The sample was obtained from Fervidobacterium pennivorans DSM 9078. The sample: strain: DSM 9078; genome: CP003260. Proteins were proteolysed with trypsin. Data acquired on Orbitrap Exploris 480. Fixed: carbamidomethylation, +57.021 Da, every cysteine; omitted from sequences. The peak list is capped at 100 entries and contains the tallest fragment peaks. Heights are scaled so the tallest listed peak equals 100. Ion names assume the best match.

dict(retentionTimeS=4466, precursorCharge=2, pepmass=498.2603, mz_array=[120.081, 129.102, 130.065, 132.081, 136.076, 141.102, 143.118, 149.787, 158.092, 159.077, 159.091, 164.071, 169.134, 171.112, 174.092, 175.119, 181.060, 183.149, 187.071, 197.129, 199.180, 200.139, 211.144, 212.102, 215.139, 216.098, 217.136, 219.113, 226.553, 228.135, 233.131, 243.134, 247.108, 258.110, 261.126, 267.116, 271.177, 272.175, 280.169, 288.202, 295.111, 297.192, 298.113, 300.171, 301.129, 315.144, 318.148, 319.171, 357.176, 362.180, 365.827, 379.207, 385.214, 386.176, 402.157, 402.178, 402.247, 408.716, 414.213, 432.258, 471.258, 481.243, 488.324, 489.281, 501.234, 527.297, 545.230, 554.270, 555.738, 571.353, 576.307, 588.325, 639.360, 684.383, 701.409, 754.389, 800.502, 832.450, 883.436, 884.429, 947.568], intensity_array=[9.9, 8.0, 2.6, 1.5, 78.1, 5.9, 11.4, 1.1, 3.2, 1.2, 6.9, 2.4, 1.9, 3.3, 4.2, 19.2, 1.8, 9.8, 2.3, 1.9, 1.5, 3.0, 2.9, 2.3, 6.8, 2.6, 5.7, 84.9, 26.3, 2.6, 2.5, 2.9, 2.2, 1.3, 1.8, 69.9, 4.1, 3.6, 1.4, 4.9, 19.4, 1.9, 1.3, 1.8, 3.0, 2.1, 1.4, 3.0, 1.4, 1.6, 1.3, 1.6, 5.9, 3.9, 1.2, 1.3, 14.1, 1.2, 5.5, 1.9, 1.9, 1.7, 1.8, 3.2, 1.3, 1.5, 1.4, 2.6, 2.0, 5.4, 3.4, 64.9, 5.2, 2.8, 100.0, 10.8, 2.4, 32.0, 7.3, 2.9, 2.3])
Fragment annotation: y1 +R at 175.119, y2 +L at 288.202, y3 +N at 402.247, y4 +W at 588.325, y5 +I at 701.409, y6 +M at 832.450, b2 +YM at 295.111, y1-NH3 at 158.092, y2-NH3 at 271.177, y5-NH3 at 684.383, a2 at 267.116, internal NL-CO at 200.139, internal NL at 228.135, internal IW-CO at 272.175, internal IW at 300.171, internal WN at 301.129, internal IWN at 414.213, internal IWNL at 527.297, Imm-Y at 136.076, Imm-W at 159.091
Ranking:
#1 YMIWNLR (prob. 99%)
Mods: none | Chemical formula: C47H70N12O10S | Calculated mass: 994.5059 Da | From protein: ABC-type Fe3+-siderophore transport system, permease component (Ferpe_0796, H9UBL9) | Residues: 52-58 | Species: Fervidobacterium pennivorans | Precursor neutral mass: 994.506 Da